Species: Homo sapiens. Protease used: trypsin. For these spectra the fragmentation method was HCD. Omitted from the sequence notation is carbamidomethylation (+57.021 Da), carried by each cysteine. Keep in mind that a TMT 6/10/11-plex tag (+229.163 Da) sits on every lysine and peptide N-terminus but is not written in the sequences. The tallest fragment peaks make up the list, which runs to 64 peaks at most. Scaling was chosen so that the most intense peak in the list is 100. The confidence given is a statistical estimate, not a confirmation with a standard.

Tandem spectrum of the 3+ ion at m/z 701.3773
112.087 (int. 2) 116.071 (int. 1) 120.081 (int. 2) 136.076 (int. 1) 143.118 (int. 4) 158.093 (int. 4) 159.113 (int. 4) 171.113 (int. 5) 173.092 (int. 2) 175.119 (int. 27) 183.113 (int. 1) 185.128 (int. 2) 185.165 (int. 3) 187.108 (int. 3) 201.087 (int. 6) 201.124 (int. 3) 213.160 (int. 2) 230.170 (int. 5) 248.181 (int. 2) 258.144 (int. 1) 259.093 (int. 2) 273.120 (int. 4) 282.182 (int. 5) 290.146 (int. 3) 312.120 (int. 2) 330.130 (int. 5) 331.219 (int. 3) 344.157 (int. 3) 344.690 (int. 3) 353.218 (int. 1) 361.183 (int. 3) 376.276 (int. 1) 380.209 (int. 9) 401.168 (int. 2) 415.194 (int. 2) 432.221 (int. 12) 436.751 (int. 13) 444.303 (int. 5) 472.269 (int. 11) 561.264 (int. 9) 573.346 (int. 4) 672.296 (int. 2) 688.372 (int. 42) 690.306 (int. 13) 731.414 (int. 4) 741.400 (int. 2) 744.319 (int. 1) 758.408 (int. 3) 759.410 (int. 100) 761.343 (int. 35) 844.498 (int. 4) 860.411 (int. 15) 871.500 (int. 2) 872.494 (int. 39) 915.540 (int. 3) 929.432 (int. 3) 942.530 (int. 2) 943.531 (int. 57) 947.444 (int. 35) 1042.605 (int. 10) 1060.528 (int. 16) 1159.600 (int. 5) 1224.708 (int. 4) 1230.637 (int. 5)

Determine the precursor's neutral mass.
2101.110 Da; that is (m/z − 1.00728) times 3.

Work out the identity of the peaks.
112.09 is imm R-NH3, 143.12 is int(AV-CO), 158.09 is y1-NH3, 159.11 is int(SV-CO), 171.11 is int(AV), 173.09 is int(AE-CO), 175.12 is y1, 183.11 is int(LS-H2O), 185.13 is int(AI), 185.17 is int(VL-CO), 187.11 is int(SV), 201.09 is int(AE), 201.12 is int(LS), 213.16 is int(VL), 230.17 is cleaved tag, 258.14 is int(SVA), 259.09 is int(EE), 273.12 is y2-NH3, 290.15 is y2, 312.12 is int(AEE-H2O), 330.13 is int(AEE), 331.22 is b1, 344.16 is y3-NH3, 361.18 is y3, 401.17 is int(AEEA), 415.19 is y4-NH3, 432.22 is y4, 444.30 is b2, 561.26 is y5, 573.35 is b3, 672.30 is y6-H2O, 688.37 is b4, 690.31 is y6, 731.41 is a5, 741.40 is b5-H2O, 744.32 is y7-NH3, 759.41 is b5, 761.34 is y7, 844.50 is a6, 860.41 is y8, 872.49 is b6, 915.54 is a7, 929.43 is y9-H2O, 943.53 is b7, 947.44 is y9, 1042.61 is b8, 1060.53 is y10, 1159.60 is y11, 1224.71 is b10-H2O, 1230.64 is y12

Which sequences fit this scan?
TIEDAIAVLSVAEEAADR
Probability: 99%

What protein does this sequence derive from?
Coiled-coil domain-containing protein 124 (CCDC124, Q96CT7), residues 146 to 163.

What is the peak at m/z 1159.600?
m/z 1159.600 represents y11, namely the last 11 residues (VLSVAEEAADR), charge 1+.

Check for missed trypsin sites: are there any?
Zero missed sites.

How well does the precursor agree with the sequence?
Expected m/z 701.3775; deviation -0.2 ppm.